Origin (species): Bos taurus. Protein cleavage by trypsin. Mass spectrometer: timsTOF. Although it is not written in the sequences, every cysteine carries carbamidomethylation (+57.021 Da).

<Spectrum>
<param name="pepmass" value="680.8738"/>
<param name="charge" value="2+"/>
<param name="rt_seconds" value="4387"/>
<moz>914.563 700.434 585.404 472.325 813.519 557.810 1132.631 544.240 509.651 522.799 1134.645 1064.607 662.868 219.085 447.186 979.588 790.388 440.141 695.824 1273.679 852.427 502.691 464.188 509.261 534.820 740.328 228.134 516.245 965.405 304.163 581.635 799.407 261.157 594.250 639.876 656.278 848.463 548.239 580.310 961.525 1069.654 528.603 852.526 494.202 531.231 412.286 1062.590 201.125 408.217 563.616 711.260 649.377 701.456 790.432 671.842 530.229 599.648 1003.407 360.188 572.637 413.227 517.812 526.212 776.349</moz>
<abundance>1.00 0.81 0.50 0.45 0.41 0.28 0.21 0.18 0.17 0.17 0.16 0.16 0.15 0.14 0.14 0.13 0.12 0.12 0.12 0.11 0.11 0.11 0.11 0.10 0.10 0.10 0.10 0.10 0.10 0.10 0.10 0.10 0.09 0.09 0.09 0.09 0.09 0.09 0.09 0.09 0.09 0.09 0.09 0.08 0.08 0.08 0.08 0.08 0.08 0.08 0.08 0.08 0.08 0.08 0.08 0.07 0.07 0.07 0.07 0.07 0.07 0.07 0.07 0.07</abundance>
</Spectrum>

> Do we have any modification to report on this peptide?
Yes, as follows: oxidation on M4.

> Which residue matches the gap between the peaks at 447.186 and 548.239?
The separation is 101.053, consistent with threonine (T) at residue mass 101.048.

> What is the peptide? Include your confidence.
VEAM[Oxidation]TLDLALLR
Reliability: 99%

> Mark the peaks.
201.125 → a2
447.186 → b4
472.325 → y4
522.799 → y9-NH3^2+
530.229 → b5-H2O
548.239 → b5
557.810 → y10-H2O^2+
585.404 → y5
700.434 → y6
776.349 → b7
813.519 → y7
914.563 → y8
1132.631 → y10

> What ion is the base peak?
That peak, m/z 914.563, is y8: the last 8 residues (TLDLALLR), charge 1+.